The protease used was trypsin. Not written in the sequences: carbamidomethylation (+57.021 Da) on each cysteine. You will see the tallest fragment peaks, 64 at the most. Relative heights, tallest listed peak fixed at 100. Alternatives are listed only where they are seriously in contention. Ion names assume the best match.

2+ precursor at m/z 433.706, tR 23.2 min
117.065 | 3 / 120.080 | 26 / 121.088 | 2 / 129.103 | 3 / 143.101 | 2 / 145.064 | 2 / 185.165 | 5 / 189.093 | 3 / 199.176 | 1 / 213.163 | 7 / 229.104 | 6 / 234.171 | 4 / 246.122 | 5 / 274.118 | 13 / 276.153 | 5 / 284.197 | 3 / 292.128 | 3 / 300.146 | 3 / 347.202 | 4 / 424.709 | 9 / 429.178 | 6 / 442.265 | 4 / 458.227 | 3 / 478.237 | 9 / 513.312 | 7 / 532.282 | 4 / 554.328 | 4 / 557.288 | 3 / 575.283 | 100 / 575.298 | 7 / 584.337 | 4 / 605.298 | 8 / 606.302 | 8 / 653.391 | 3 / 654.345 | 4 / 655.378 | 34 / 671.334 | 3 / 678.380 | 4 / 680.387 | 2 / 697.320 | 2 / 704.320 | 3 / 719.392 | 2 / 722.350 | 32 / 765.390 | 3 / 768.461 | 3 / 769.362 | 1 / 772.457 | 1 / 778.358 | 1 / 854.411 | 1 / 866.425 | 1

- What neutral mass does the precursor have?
  By the relation M = (m/z − 1.00728) × 2, M is 865.397 Da.

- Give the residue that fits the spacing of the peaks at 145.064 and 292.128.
  Spacing 147.064 -> phenylalanine (F), residue mass 147.068.

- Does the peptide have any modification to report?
  No, there is none to report.

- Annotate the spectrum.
  276.153 y2 | 478.237 y4 | 575.283 y5 | 722.350 y6 | 145.064 b2 | 292.128 b3 | 129.103 y1-18 | 274.118 b3-18 | 117.065 a2 | 424.709 precursor-18^2 | 429.178 int(PMAE) | 120.080 imm F

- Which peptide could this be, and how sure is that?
  GSFPMAEK - 98%

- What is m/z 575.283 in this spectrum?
  What appears at m/z 575.283 is y5, namely the last 5 residues (PMAEK), charge 1+.

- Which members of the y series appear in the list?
  y2, y4, y5 and y6.

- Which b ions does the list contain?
  b2 and b3.